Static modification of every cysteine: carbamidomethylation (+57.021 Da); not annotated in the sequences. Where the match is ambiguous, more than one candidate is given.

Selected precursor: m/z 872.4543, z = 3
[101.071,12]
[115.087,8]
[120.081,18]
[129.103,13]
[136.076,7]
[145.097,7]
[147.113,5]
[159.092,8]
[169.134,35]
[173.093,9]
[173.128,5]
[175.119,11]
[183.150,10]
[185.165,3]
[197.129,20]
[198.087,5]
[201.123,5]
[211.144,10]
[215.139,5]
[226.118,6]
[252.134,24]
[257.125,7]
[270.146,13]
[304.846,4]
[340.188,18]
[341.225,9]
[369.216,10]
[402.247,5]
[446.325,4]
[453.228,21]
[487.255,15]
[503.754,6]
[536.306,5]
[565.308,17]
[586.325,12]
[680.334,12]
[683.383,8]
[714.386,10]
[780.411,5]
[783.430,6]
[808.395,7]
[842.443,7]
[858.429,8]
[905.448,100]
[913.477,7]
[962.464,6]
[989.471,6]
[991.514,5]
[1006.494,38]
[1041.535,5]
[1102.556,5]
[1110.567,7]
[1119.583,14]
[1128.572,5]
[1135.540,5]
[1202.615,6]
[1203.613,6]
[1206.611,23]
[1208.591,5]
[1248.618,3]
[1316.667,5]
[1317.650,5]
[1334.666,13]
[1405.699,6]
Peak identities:
175.119	y1 +R
402.247	y3 +NL
565.308	y4 +Y
680.334	y5 +D
808.395	y6 +Q
905.448	y7 +P
453.228	y7++
1006.494	y8 +T
503.754	y8++
1119.583	y9 +L
1206.611	y10 +S
1334.666	y11 +Q
1405.699	y12 +A
173.093	b2 +AT
270.146	b3 +P
369.216	b4 +V
989.471	y8-NH3
1102.556	y9-NH3
1316.667	y11-H2O
1317.650	y11-NH3
252.134	b3-H2O
145.097	a2
169.134	int PV-CO
173.128	int SL-CO
183.150	int PL-CO
197.129	int PV
201.123	int SL
211.144	int PL
215.139	int LT
226.118	int PQ
257.125	int QQ
340.188	int PLE
487.255	int PLEF
536.306	int PVPLE
586.325	int PLEFV
714.386	int PLEFVQ
101.071	Imm-Q
120.081	Imm-F
136.076	Imm-Y
Proposed sequence: ATPVPLEFVQQAQSLTPQDYNLR (prob. 0.99)
Theoretical neutral mass: 2614.3391 Da; Precursor mass error: +0.7 ppm; Taxon: Homo sapiens; Neutral mass: 2614.341 Da; Order taken from the database: A1-T2, P5-Q11, N21-L22

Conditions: The sample derives from Homo sapiens. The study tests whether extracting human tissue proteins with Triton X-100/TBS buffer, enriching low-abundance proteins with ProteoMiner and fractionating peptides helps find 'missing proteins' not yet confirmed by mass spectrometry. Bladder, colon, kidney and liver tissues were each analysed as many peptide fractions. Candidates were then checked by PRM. The peptide ions were fragmented by HCD.